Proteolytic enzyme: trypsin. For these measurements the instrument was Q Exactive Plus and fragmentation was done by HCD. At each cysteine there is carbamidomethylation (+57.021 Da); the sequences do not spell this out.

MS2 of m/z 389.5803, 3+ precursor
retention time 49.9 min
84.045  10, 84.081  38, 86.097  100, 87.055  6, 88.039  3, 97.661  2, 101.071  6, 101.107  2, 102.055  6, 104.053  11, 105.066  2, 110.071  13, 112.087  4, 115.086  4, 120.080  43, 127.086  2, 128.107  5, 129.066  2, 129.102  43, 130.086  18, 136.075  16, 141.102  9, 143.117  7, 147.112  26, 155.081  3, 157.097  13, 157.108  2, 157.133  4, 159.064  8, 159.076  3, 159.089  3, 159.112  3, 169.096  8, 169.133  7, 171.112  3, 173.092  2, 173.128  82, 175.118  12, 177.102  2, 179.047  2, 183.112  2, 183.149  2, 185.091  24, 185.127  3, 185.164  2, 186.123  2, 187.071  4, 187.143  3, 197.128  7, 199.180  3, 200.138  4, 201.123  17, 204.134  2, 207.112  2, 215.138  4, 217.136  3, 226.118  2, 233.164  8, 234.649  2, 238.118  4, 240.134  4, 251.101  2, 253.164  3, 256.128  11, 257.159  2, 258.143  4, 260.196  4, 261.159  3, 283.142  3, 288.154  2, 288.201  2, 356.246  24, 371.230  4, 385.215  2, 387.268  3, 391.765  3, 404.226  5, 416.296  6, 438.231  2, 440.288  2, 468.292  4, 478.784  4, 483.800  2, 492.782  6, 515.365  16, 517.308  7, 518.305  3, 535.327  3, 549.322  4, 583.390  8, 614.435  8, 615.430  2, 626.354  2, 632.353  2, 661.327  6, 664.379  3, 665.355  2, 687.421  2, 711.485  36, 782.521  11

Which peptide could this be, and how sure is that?
SISPAPVVIRK
Conf.: 98%

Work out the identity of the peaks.
immonium K-17 84.081; immonium L/I 86.097; immonium K 101.107; immonium R-17 112.087; y1-18 129.102; y1-17 130.086; int. PA-28 141.102; y1 147.112; int. SP-28 157.097; int. PA 169.096; int. PV-28 169.133; a2 173.128; b2-18 183.112; int. SP 185.091; int. PV 197.128; y3-17^2 200.138; b2 201.123; int. SPA-18 238.118; int. SPA 256.128; b3 288.154; y6^2 356.246; y7^2 391.765; y3 416.296; b5-18 438.231; y8^2 440.288; y4 515.365; y5 614.435; y6 711.485; y7 782.521